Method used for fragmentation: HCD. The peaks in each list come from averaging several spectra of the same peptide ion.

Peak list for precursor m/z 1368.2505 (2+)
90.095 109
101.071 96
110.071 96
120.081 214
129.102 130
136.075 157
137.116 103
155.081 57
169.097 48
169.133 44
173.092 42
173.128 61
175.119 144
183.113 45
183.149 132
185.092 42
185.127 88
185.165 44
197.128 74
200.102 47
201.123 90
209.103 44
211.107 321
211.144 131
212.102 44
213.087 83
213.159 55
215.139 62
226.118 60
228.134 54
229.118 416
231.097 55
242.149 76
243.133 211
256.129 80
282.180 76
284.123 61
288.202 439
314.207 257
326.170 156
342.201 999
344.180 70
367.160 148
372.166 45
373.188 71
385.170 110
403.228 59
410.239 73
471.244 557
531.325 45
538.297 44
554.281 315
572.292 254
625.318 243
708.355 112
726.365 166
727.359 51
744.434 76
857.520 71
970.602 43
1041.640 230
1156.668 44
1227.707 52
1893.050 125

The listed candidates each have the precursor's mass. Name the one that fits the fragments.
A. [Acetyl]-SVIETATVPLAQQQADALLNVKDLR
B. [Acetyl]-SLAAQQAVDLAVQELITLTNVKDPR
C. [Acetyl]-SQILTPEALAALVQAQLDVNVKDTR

Best fit: A

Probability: 99%
Ion assignments: immonium Q = 101.07, internal-TA-H2O = 155.08, internal-VP-CO = 169.13, internal-TA = 173.09, y1 = 175.12, internal-PL-CO = 183.15, internal-LA = 185.13, internal-VI-CO = 185.17, internal-VP = 197.13, internal-AQ = 200.10, a2 = 201.12, b2-H2O = 211.11, internal-PL = 211.14, internal-ET-H2O = 213.09, internal-VI = 213.16, internal-IE-CO = 215.14, internal-LN = 228.13, b2 = 229.12, internal-ET = 231.10, internal-IE = 243.13, internal-PLA = 282.18, y2 = 288.20, a3 = 314.21, internal-IET-H2O = 326.17, b3 = 342.20, internal-IET = 344.18, y3 = 403.23, internal-PLAQ = 410.24, b4 = 471.24, y4 = 531.33, internal-PLAQQ = 538.30, b5-H2O = 554.28, b5 = 572.29, b6-H2O = 625.32, b7-H2O = 726.37, b7-H2O isotope = 727.36, y6 = 744.43, y7 = 857.52, y8 = 970.60, y9 = 1041.64, y10 = 1156.67, y11 = 1227.71, y17 = 1893.05